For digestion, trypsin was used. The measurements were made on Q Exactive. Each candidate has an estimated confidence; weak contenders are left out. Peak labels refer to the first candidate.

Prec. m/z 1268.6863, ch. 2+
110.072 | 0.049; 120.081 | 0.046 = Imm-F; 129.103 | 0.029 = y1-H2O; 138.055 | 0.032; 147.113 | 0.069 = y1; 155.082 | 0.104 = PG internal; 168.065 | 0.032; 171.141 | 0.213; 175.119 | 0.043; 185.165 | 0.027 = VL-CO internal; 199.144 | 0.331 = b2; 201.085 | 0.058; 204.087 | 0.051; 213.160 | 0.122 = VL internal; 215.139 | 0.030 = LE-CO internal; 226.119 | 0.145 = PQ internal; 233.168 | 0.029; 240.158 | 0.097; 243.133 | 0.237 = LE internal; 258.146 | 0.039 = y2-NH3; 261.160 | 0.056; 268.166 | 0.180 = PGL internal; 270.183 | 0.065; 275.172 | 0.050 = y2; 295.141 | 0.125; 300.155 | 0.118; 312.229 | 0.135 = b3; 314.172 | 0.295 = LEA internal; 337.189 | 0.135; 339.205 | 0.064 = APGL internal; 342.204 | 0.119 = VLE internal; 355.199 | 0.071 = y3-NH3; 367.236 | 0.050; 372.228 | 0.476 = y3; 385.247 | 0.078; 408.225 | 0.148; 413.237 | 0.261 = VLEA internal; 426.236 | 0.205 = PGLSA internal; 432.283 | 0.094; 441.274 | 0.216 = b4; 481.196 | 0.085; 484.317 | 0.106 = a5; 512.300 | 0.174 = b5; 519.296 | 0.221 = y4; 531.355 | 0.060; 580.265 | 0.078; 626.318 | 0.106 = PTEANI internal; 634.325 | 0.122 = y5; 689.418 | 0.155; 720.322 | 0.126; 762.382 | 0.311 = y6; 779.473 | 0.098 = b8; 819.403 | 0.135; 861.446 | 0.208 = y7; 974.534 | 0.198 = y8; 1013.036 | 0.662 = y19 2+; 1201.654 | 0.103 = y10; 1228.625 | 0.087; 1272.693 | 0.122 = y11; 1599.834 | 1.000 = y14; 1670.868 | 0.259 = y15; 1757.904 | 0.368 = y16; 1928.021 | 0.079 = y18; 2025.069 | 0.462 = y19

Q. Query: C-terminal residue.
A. It is lysine (K).

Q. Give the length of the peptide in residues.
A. Number of residues: 24.

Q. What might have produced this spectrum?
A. VVLEAPGLSAPTEANILVQDFPQK
How sure: almost certain, 99%

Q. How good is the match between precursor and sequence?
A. Calculated m/z: 1268.6865; error: -0.2 ppm.

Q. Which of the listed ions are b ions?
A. b2, b3, b4, b5 and b8.

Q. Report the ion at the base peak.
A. m/z 1599.834 is labelled y14, which refers to the last 14 residues (PTEANILVQDFPQK), charge 1+.